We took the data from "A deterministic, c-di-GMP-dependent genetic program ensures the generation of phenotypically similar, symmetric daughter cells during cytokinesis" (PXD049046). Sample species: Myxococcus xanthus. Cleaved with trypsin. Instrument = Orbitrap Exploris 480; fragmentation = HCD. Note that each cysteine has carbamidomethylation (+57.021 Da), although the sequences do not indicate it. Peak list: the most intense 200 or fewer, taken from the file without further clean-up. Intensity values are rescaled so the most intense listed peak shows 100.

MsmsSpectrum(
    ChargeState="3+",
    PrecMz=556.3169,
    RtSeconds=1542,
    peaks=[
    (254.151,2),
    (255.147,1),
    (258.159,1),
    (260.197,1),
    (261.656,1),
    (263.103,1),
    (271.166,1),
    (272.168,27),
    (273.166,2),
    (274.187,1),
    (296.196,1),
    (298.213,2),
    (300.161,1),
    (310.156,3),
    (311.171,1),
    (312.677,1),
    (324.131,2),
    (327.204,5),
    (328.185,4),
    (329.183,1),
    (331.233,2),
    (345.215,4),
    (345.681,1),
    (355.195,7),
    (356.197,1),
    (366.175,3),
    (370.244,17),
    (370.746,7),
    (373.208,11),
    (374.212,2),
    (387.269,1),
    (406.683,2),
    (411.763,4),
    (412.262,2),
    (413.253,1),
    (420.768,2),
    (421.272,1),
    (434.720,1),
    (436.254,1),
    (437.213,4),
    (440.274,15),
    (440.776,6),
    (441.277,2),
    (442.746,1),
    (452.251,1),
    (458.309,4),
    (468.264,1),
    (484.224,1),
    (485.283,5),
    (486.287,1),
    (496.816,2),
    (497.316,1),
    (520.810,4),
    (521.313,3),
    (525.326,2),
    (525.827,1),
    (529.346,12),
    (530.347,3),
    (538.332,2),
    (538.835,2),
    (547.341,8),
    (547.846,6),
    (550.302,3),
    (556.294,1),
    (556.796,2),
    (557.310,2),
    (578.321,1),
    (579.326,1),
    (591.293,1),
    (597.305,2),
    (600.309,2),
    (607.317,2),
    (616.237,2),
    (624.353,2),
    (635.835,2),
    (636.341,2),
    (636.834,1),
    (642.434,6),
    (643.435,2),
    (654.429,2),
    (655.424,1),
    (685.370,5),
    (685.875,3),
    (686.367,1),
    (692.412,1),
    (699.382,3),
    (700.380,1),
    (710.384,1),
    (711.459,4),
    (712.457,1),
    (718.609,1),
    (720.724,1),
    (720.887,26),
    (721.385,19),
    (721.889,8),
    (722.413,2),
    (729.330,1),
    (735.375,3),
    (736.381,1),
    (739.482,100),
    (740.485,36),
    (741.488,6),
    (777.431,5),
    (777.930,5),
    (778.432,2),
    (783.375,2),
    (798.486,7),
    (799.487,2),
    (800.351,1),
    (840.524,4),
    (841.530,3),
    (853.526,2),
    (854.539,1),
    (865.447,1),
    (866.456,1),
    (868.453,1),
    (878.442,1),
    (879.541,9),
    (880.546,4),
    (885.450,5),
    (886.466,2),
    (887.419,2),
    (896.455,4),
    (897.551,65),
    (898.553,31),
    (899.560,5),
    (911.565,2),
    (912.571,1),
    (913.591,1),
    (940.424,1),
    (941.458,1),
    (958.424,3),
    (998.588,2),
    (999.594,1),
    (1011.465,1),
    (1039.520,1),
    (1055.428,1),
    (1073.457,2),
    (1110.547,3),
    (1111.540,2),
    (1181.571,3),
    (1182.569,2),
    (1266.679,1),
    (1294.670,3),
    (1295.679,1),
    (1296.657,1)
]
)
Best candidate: LLAVDDERPVLDAIK
Confidence: 90%
PTMs: none
Calculated monoisotopic mass: 1665.9301 Da
Precursor error: -0.8 ppm
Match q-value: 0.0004
Source protein: Response regulator (BHS09_05610, A0A4Y6AXJ5)
Neutral mass: 1665.929 Da
Fragment annotation: y2+ 260.197 | y3+ 331.233 | y8+ 911.565 | y9++ 520.810 | y10++ 578.321 | y11++ 635.835 | y12++ 685.370 | y13++ 720.887 | y14++ 777.431 | b3+ 298.213 | y9++ isotope 521.313 | y11++ isotope 636.341 | y12++ isotope 685.875 | y13++ isotope 721.385 | y13++ 2nd isotope 721.889 | y14++ isotope 777.930 | y14++ 2nd isotope 778.432 | y8+ isotope 912.571
Likely also present: TLGTPIAAIVR (2+), giving y2+ 274.187 | b4+ 373.208 | y3+ 387.269 | y4+ 458.309 | y5+ 529.346 | y6+ 642.434 | y7+ 739.482 | y8+ 840.524 | y9+ 897.551